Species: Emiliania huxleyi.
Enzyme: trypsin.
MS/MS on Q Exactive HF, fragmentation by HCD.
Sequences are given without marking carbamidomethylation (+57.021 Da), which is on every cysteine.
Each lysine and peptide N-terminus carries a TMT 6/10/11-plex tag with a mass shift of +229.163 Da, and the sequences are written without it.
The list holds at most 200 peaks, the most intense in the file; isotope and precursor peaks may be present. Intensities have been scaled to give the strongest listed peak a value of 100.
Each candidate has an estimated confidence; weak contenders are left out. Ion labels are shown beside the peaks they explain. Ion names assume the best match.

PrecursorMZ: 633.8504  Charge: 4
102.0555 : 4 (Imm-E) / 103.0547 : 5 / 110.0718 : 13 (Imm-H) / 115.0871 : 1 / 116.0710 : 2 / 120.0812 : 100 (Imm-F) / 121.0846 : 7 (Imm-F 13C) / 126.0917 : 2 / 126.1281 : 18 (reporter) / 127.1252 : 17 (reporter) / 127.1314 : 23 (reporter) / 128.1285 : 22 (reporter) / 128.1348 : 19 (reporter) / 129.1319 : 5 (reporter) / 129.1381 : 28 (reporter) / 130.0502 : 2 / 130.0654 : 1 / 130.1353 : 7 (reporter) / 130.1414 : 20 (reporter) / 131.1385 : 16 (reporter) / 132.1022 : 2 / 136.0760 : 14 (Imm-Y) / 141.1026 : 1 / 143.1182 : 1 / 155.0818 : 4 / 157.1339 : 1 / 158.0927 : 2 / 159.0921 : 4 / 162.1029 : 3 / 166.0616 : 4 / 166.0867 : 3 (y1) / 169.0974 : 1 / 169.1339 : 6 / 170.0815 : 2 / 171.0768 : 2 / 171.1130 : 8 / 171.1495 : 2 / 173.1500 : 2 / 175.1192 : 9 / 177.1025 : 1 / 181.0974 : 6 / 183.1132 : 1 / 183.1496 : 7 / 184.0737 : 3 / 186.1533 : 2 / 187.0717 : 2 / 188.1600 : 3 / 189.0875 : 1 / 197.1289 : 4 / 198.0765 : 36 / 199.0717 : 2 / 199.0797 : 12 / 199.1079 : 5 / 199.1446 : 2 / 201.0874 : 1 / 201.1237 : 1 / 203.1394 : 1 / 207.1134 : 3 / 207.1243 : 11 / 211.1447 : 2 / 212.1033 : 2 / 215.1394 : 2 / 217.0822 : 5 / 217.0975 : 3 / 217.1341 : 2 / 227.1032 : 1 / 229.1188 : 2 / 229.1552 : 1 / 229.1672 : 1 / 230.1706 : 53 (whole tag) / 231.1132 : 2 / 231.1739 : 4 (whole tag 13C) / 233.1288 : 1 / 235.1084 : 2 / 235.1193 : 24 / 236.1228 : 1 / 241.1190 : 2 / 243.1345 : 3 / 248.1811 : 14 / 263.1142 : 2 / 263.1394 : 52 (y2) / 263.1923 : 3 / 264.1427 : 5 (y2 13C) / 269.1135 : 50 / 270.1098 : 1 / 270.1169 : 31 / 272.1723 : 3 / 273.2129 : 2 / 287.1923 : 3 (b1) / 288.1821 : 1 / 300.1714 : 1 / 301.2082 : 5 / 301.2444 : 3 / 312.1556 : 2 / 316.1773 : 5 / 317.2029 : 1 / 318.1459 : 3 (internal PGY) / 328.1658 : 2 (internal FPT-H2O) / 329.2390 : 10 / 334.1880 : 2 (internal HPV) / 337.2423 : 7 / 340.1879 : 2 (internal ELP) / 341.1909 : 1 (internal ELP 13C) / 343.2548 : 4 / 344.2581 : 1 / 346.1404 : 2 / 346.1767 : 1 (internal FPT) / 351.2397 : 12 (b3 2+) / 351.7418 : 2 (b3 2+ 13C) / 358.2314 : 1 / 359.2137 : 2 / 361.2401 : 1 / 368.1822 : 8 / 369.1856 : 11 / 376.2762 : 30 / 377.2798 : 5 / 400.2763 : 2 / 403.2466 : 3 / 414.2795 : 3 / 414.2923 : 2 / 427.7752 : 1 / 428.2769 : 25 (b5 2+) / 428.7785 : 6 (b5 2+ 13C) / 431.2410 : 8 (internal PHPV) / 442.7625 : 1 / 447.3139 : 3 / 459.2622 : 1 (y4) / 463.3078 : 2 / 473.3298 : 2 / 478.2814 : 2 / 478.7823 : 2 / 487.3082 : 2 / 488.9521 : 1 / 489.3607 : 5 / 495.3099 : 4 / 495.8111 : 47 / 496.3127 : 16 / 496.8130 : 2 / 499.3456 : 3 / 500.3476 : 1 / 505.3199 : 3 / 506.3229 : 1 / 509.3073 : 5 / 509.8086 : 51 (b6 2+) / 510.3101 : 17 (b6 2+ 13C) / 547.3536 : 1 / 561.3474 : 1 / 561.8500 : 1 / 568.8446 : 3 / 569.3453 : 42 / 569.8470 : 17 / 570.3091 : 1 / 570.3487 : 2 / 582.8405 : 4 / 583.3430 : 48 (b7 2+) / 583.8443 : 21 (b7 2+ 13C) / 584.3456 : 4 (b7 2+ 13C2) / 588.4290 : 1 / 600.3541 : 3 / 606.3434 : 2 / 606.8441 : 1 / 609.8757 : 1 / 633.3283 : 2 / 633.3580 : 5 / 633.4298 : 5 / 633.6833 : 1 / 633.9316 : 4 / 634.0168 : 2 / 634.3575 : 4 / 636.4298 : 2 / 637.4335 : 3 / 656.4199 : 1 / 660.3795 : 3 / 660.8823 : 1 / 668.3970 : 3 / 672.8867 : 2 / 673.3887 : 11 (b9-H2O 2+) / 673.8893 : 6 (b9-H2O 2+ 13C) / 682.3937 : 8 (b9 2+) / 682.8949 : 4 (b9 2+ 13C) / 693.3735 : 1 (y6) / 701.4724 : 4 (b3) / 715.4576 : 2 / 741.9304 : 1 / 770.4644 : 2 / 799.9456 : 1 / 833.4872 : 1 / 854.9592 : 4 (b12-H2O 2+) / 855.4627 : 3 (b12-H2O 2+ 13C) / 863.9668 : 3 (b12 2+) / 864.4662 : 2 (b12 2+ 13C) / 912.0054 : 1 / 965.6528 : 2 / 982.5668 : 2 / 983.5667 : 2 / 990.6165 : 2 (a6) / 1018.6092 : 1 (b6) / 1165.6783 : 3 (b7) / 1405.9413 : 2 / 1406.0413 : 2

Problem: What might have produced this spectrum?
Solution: GGKPGYFPTFSELPHPVPF
Conf.: 99%

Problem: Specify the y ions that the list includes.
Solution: y1, y2, y4 and y6.

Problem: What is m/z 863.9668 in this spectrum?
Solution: The peak at m/z 863.9668 comes from b12 2+, that is, the first 12 residues (GGKPGYFPTFSE), charge 2+.